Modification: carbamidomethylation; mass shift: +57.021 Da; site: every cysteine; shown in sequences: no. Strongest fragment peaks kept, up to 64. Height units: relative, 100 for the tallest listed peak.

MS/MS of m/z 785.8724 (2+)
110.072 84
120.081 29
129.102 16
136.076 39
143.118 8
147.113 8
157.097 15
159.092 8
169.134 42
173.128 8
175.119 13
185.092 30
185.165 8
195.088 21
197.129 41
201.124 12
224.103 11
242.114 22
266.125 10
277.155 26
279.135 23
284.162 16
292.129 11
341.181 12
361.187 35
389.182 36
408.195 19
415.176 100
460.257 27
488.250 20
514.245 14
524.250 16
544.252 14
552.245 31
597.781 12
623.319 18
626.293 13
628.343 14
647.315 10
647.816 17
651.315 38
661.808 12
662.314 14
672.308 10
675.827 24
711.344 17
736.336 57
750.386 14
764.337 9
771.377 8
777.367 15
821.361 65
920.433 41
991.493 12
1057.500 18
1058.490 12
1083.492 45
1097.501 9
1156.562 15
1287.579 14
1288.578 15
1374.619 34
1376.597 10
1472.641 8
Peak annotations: 415.176 y4 | 514.245 y5 | 764.337 y7 | 821.361 y8 | 920.433 y9 | 1083.492 y10 | 1287.579 y12 | 1374.619 y13 | 736.336 y14++ | 197.129 b2 | 284.162 b3 | 341.181 b4 | 488.250 b5 | 651.315 b6 | 750.386 b7 | 1057.500 b10 | 1156.562 b11 | 647.315 b12++ | 675.827 b13++ | 711.344 b14++ | 169.134 a2 | 460.257 a5 | 623.319 a6 | 777.367 precursor-NH3++ | 129.102 VG-CO internal | 157.097 VG internal | 185.092 PS internal | 195.088 HG internal | 224.103 PSG-H2O internal | 242.114 PSG internal | 266.125 HGA internal | 292.129 SGF internal | 389.182 PSGF internal | 552.245 PSGFY internal | 110.072 imm H | 120.081 imm F | 136.076 imm Y | 1288.578 y12 M+1
Peptide matches: {"VPSGFYVGSYVHGAM": "high"}
Elemental formula: C73H103N17O20S; Error: +1.0 ppm; Explained intensity: 76%; Bonds covered: 13 of 14; From protein: Elongation factor Ts, mitochondrial (TSFM, P43897); Position in protein: 207-221; Taxon: Homo sapiens

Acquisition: Source species: Homo sapiens. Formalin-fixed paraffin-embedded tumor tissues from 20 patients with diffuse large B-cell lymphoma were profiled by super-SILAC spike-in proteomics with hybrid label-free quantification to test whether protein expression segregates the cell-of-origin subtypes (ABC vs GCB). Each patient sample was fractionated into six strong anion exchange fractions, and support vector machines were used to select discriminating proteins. Recorded for this sample: material: formalin-fixed paraffin-embedded tumor tissue; clinical group: diffuse large B-cell lymphoma; mixed: patient tumor and super-SILAC cell line standard; extract: tryptic peptides, strong anion exchange fractionation. Fragmentation by HCD.